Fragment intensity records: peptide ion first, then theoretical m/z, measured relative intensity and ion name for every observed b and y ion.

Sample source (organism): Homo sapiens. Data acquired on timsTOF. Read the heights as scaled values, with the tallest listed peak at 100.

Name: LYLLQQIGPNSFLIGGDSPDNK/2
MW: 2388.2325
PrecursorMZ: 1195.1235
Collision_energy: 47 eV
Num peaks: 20
376.183 57 y3
390.239 100 b3
473.235 41 y4
503.323 67 b4
560.267 78 y5
631.381 45 b5
675.294 41 y6
732.316 26 y7
759.440 33 b6
789.337 50 y8
872.524 48 b7
902.421 30 y9
929.545 51 b8
1015.505 41 y10
1162.574 44 y11
1249.606 34 y12
1374.742 32 b12
1460.702 46 y14
1517.723 30 y15
1600.910 22 b14

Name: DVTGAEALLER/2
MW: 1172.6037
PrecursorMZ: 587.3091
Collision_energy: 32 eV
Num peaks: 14
304.162 36 y2
316.150 15 b3
373.172 13 b4
417.246 30 y3
444.209 23 b5
530.330 14 y4
573.251 23 b6
601.367 100 y5
644.289 13 b7
730.409 88 y6
757.373 15 b8
801.446 33 y7
858.468 90 y8
959.516 46 y9

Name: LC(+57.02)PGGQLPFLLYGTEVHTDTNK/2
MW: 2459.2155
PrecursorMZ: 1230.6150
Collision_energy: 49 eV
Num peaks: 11
261.156 56 y2
477.230 48 y4
578.278 25 y5
613.276 51 b6
715.337 100 y6
726.360 68 b7
943.448 47 y8
1083.566 44 b10
1101.517 40 y10
1264.580 32 y11
1359.713 44 b12

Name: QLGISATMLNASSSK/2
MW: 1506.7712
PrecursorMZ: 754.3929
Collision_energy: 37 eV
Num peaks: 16
299.171 49 b3
321.177 54 y3
408.209 100 y4
412.255 54 b4
479.246 40 y5
593.289 52 y6
671.372 68 b7
706.373 68 y7
802.413 28 b8
837.413 94 y8
938.461 45 y9
1009.498 95 y10
1096.530 50 y11
1209.614 45 y12
1266.636 75 y13
1379.720 26 y14

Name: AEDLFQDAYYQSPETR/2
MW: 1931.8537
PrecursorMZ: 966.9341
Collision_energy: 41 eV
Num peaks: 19
316.114 48 b3
429.198 25 b4
502.262 37 y4
576.266 52 b5
589.294 57 y5
704.325 22 b6
717.353 48 y6
819.352 22 b7
880.416 100 y7
890.389 12 b8
1043.479 58 y8
1053.452 33 b9
1114.516 34 y9
1216.516 34 b10
1229.543 24 y10
1344.574 26 b11
1357.602 14 y11
1431.606 36 b12
1504.670 24 y12